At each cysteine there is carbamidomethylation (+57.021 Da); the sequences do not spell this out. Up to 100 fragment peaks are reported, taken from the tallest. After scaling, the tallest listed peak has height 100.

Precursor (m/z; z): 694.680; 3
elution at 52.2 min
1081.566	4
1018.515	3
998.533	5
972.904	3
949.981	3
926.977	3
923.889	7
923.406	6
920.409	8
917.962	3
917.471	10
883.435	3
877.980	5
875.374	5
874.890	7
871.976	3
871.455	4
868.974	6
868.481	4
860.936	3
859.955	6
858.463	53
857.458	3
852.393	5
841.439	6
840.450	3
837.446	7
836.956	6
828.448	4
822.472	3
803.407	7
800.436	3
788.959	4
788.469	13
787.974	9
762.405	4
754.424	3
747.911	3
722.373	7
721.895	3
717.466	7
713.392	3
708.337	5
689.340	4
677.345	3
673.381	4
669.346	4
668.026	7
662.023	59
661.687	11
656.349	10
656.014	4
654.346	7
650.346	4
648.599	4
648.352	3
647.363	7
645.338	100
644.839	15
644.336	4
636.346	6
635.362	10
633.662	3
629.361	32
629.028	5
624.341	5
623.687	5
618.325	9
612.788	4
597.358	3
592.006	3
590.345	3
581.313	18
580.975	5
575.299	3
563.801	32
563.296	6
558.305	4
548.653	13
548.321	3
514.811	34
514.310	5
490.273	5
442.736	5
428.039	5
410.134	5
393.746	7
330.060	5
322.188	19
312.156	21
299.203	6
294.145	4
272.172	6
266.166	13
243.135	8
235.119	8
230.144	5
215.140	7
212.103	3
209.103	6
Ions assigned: 266.166 -> y2 +DK[Label:2H(4)], 590.345 -> y5 +PNI, 647.363 -> y6 +G, 858.463 -> y8 +PN, 722.373 -> y12(2+), 836.956 -> y14(2+) +PK[Label:2H(4)], 558.305 -> y14(3+), 243.135 -> b2 +IE, 410.134 -> b3 +S[Phospho], 612.788 -> b9(2+), 852.393 -> b14(2+), 629.361 -> y6-H2O, 840.450 -> y8-H2O, 841.439 -> y8-NH3, 673.381 -> y12-H3PO4(2+), 828.448 -> y14-NH3(2+), 312.156 -> b3-H3PO4, 563.801 -> b9-H3PO4(2+), 669.346 -> b11-H3PO4(2+), 803.407 -> b14-H3PO4(2+), 859.955 -> b15-H3PO4(2+), 917.471 -> b16-H3PO4(2+), 215.140 -> a2, 662.023 -> p-H3PO4(3+)
Potential peptides:
1. IES[Phospho]PK[Label:2H(4)]LER[Label:13C(6)]T[Phospho]PNGPNIDK[Label:2H(4)]	99%
Modifications: phosphorylation on S3, a SILAC label on K5, a heavy SILAC label on R8, phosphorylation on T9 and a SILAC label on K17; Protein: Heat shock protein 105 kDa (HSPH1, Q92598); Position in protein: 807-823; Organism: Homo sapiens; Measured neutral mass: 2081.018 Da; Residues whose order the peaks leave open: I1-E2, P4-K5, L6-T9, P10-N11, P13-N14, D16-K17

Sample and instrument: Species of origin: Homo sapiens. Sample conditions: strain: Jurkat (CD22BBz CAR clone) co-incubated with NALM6; material: cells; time: 15 min co-incubation; extract: phosphopeptides (TiO2 and Fe-NTA enrichment); fraction: high pH fraction 11. The digesting enzyme was trypsin. The spectra come from Q Exactive HF-X, and fragmentation was by HCD.